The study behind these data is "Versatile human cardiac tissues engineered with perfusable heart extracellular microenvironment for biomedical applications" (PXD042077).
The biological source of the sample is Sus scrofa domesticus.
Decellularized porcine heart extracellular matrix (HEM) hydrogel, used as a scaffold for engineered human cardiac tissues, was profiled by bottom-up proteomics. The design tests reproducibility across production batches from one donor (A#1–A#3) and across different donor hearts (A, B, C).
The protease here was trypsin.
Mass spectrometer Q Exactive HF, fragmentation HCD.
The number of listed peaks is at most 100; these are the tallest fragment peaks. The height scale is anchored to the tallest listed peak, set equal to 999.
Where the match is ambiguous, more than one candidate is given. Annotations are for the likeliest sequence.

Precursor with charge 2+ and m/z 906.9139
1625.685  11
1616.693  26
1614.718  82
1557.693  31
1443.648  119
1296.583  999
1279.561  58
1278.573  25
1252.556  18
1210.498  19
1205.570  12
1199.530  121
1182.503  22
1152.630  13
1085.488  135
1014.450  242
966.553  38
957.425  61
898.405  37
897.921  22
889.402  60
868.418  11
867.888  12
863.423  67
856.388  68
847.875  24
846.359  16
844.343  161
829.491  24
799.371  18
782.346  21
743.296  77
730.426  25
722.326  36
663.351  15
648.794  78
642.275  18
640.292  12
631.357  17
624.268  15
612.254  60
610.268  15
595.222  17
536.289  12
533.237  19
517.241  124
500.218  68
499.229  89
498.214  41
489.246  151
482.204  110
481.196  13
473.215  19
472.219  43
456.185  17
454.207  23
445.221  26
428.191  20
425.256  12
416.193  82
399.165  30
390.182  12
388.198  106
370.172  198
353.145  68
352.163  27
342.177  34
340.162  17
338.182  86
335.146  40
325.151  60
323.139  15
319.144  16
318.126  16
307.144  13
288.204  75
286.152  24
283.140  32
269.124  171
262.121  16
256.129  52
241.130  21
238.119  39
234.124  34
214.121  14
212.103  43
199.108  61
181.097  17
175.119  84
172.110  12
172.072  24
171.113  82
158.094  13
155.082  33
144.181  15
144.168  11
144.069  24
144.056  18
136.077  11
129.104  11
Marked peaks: 175.119 (y1); 335.146 (y2); 498.214 (y3); 612.254 (y4); 743.296 (y5); 844.343 (y6); 957.425 (y7); 1014.450 (y8); 1085.488 (y9); 1199.530 (y10); 1296.583 (y11); 648.794 (y11 2+); 1443.648 (y12); 722.326 (y12 2+); 1557.693 (y13); 1614.718 (y14); 199.108 (b2); 256.129 (b3); 370.172 (b4); 517.241 (b5); 799.371 (b8); 856.388 (b9); 158.094 (y1-NH3); 318.126 (y2-NH3); 1182.503 (y10-NH3); 1278.573 (y11-H2O); 1279.561 (y11-NH3); 847.875 (y15-NH3 2+); 181.097 (b2-H2O); 238.119 (b3-H2O); 352.163 (b4-H2O); 353.145 (b4-NH3); 499.229 (b5-H2O); 500.218 (b5-NH3); 782.346 (b8-NH3); 171.113 (a2); 342.177 (a4); 489.246 (a5); 898.405 (precursor-NH3 2+); 155.082 (PG internal); 172.072 (GN internal); 212.103 (PN internal); 234.124 (NF-CO internal); 262.121 (NF internal); 269.124 (PGN internal); 283.140 (PNA internal); 340.162 (PNAG internal); 416.193 (PGNF internal); 473.215 (NFPN internal); 136.077 (imm(Y))
Best match: TPGNFPNAGLTMNYC(+57.02)R
Confidence: very strong, 99%
PTMs: carbamidomethylation on C15
Intensity explained: 76%
Backbone bonds with an ion: 14 of 15